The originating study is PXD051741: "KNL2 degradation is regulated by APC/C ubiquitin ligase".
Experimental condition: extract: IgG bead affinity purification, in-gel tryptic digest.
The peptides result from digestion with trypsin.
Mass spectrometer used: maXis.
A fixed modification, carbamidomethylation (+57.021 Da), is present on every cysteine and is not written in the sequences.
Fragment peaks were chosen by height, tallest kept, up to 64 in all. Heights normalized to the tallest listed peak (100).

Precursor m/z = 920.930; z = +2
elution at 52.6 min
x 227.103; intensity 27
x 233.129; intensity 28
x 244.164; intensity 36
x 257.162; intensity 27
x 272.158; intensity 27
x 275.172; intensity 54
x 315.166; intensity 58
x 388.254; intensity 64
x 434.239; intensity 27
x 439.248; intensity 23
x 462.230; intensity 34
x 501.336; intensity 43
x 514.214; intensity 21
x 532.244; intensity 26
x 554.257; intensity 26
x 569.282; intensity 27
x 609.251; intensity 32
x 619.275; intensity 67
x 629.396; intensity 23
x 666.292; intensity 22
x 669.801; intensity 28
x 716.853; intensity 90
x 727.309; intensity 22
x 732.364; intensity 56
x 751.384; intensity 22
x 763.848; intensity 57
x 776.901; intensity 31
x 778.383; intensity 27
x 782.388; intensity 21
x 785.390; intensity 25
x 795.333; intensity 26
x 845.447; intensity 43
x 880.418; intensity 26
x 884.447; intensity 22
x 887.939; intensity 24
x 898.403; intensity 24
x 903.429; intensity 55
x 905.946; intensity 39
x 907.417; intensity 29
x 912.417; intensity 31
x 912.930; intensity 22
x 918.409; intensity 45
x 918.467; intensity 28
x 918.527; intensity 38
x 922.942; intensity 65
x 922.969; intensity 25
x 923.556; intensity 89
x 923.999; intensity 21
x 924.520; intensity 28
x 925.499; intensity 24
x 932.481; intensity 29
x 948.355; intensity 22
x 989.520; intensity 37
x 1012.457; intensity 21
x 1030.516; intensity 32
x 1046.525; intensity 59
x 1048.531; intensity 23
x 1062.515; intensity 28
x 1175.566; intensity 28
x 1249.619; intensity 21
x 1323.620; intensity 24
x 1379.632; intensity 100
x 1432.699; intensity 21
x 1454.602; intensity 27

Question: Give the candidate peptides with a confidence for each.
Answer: SNIFGM[+15.9949]EGNMDQLLQK
Estimated confidence: 99%

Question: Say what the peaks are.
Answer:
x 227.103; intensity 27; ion ?
x 233.129; intensity 28; ion ?
x 244.164; intensity 36; ion ?
x 257.162; intensity 27; ion y2-H2O
x 272.158; intensity 27; ion ?
x 275.172; intensity 54; ion y2
x 315.166; intensity 58; ion b3
x 388.254; intensity 64; ion y3
x 434.239; intensity 27; ion a4
x 439.248; intensity 23; ion ?
x 462.230; intensity 34; ion b4
x 501.336; intensity 43; ion y4
x 514.214; intensity 21; ion ?
x 532.244; intensity 26; ion ?
x 554.257; intensity 26; ion ?
x 569.282; intensity 27; ion ?
x 609.251; intensity 32; ion ?
x 619.275; intensity 67; ion ?
x 629.396; intensity 23; ion y5
x 666.292; intensity 22; ion b6
x 669.801; intensity 28; ion ?
x 716.853; intensity 90; ion ?
x 727.309; intensity 22; ion ?
x 732.364; intensity 56; ion ?
x 751.384; intensity 22; ion ?
x 763.848; intensity 57; ion y13²⁺
x 776.901; intensity 31; ion ?
x 778.383; intensity 27; ion ?
x 782.388; intensity 21; ion ?
x 785.390; intensity 25; ion ?
x 795.333; intensity 26; ion b7
x 845.447; intensity 43; ion ?
x 880.418; intensity 26; ion ?
x 884.447; intensity 22; ion ?
x 887.939; intensity 24; ion ?
x 898.403; intensity 24; ion ?
x 903.429; intensity 55; ion ?
x 905.946; intensity 39; ion ?
x 907.417; intensity 29; ion ?
x 912.417; intensity 31; ion precursor-NH3²⁺
x 912.930; intensity 22; ion ?
x 918.409; intensity 45; ion ?
x 918.467; intensity 28; ion ?
x 918.527; intensity 38; ion ?
x 922.942; intensity 65; ion ?
x 922.969; intensity 25; ion ?
x 923.556; intensity 89; ion ?
x 923.999; intensity 21; ion ?
x 924.520; intensity 28; ion ?
x 925.499; intensity 24; ion ?
x 932.481; intensity 29; ion ?
x 948.355; intensity 22; ion ?
x 989.520; intensity 37; ion y8
x 1012.457; intensity 21; ion ?
x 1030.516; intensity 32; ion ?
x 1046.525; intensity 59; ion y9
x 1048.531; intensity 23; ion ?
x 1062.515; intensity 28; ion ?
x 1175.566; intensity 28; ion y10
x 1249.619; intensity 21; ion ?
x 1323.620; intensity 24; ion ?
x 1379.632; intensity 100; ion y12
x 1432.699; intensity 21; ion ?
x 1454.602; intensity 27; ion ?

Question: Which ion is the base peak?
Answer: The ion at m/z 1379.632 is y12, corresponding to the last 12 residues (GMEGNMDQLLQK), charge 1+.

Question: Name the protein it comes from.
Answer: Vacuolar protein sorting-associated protein 51 homolog (VPS51, Q0WQ75), residues 107 to 122; the same sequence is also encoded elsewhere (other genes: 3).

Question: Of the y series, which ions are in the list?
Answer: y2, y3, y4, y5, y8, y9, y10, y12 and y13.